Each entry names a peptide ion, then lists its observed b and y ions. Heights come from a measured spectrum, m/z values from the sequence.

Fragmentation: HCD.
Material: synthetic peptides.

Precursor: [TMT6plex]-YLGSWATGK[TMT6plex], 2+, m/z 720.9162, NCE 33
376.28 = 100 (y1)
393.23 = 91 (b1)
433.30 = 58 (y2)
506.32 = 46 (b2)
534.34 = 69 (y3)
563.34 = 19 (b3)
605.38 = 42 (y4)
650.37 = 45 (b4)
791.46 = 57 (y5)
836.45 = 35 (b5)
878.49 = 44 (y6)
907.49 = 45 (b6)
935.51 = 87 (y7)
1008.54 = 20 (b7)
1048.60 = 78 (y8)

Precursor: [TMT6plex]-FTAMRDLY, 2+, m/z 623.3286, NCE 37
182.08 = 20 (y1)
295.17 = 8 (y2)
377.24 = 24 (b1)
418.74 = 19 (b5^2)
476.25 = 100 (b6^2)
478.29 = 26 (b2)
532.79 = 16 (b7^2)
549.32 = 78 (b3)
566.29 = 10 (y4)
680.36 = 44 (b4)
768.37 = 20 (y6)
869.42 = 39 (y7)

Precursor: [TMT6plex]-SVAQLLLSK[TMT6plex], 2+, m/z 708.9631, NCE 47
317.20 = 100 (b1)
376.28 = 29 (y1)
416.27 = 57 (b2)
463.31 = 37 (y2)
487.31 = 59 (b3)
576.39 = 20 (y3)
615.37 = 76 (b4)
689.48 = 11 (y4)
728.45 = 32 (b5)
802.56 = 5 (y5)
841.53 = 11 (b6)
930.62 = 2 (y6)
954.62 = 2 (b7)
1001.66 = 2 (y7)

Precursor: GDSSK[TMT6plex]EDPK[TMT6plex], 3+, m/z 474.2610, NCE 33
173.06 = 9 (b2)
237.17 = 25 (y2^2)
260.09 = 3 (b3)
294.68 = 1 (y3^2)
376.28 = 16 (y1)
473.33 = 100 (y2)
537.83 = 7 (y5^2)
581.35 = 5 (y6^2)
588.36 = 5 (y3)
624.86 = 6 (y7^2)
704.38 = 3 (b5)
717.40 = 6 (y4)
833.42 = 2 (b6)
948.45 = 6 (b7)

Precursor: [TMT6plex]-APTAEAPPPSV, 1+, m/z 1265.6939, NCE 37
205.12 = 5 (y2)
301.21 = 59 (b1)
302.17 = 28 (y3)
398.26 = 4 (b2)
399.22 = 94 (y4)
496.28 = 41 (y5)
499.31 = 15 (b3)
570.34 = 29 (b4)
699.39 = 100 (b5)
770.42 = 36 (b6)
867.48 = 7 (b7)

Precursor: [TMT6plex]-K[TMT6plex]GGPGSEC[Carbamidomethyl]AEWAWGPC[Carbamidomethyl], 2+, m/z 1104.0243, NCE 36
179.05 = 16 (y1)
276.10 = 77 (y2)
333.12 = 44 (y3)
519.20 = 10 (y4)
587.43 = 15 (b1)
590.24 = 1 (y5)
616.33 = 12 (b8^2)
644.45 = 5 (b2)
651.85 = 17 (b9^2)
701.47 = 7 (b3)
716.37 = 100 (b10^2)
809.41 = 43 (b11^2)
844.93 = 46 (b12^2)
855.55 = 2 (b5)
937.97 = 1 (b13^2)
942.58 = 3 (b6)
966.48 = 6 (b14^2)
1071.62 = 6 (b7)
1231.65 = 2 (b8)
1302.69 = 3 (b9)
1431.73 = 8 (b10)
1617.81 = 3 (b11)
1688.85 = 1 (b12)

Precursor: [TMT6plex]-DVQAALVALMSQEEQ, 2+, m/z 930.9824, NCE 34
147.08 = 32 (y1)
276.12 = 9 (y2)
345.20 = 10 (b1)
405.16 = 3 (y3)
444.27 = 9 (b2)
572.32 = 22 (b3)
620.25 = 4 (y5)
643.36 = 29 (b4)
714.40 = 77 (b5)
827.48 = 100 (b6)
926.55 = 73 (b7)
997.59 = 79 (b8)
1110.67 = 37 (b9)
1241.71 = 11 (b10)
1328.74 = 3 (b11)